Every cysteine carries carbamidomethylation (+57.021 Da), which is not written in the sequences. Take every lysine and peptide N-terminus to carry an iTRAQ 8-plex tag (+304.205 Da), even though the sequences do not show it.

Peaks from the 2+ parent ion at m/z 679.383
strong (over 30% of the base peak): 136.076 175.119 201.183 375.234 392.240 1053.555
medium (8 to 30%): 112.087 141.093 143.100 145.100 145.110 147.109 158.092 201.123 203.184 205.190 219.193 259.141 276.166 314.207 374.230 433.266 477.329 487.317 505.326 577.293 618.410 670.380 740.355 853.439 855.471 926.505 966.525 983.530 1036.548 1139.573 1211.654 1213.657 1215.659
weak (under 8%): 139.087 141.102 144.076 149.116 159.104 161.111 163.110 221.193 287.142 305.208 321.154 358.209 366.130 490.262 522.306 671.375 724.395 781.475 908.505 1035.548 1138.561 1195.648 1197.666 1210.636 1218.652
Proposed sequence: SLLYSDVTR (prob. 0.99)
Modified residues: only the fixed ones; Elemental formula: C53[13C]7H100N15[15N]O19; Calculated mass: 1356.7556 Da; Neutral mass: 1356.751 Da; Order not shown by the fragments: none
Fragment assignments: 175.12 y1+, 375.23 y3+, 392.24 b1+, 136.08 imm Y, 618.41 b3+, 740.36 y6+, 505.33 b2+, 853.44 y7+, 259.14 y2-NH3+, 966.53 y8+, 983.53 b6+, 158.09 y1-NH3+, 487.32 b2-H2O+, 577.29 y5+, 276.17 y2+, 201.12 int(VT), 112.09 imm R-NH3, 477.33 a2+, 670.38 precursor-H2O++, 781.48 b4+, 366.13 int(YSD), 358.21 y3-NH3+, 490.26 y4+

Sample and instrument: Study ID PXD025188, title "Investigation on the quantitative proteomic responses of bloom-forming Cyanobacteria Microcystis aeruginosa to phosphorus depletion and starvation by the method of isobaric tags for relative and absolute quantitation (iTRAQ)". The sample was taken from Microcystis aeruginosa. Conditions of this sample: strain: FACHB-905; material: cells; medium: BG-11 with varied phosphorus; time: 7 days; mixed conditions: phosphorus 5.4 mg/L (2 replicates), 0.054 mg/L (3 replicates), 0 mg/L (3 replicates); fraction: SCX fraction 5. The digest was prepared with trypsin. For these measurements the instrument was Q Exactive HF and fragmentation was done by HCD.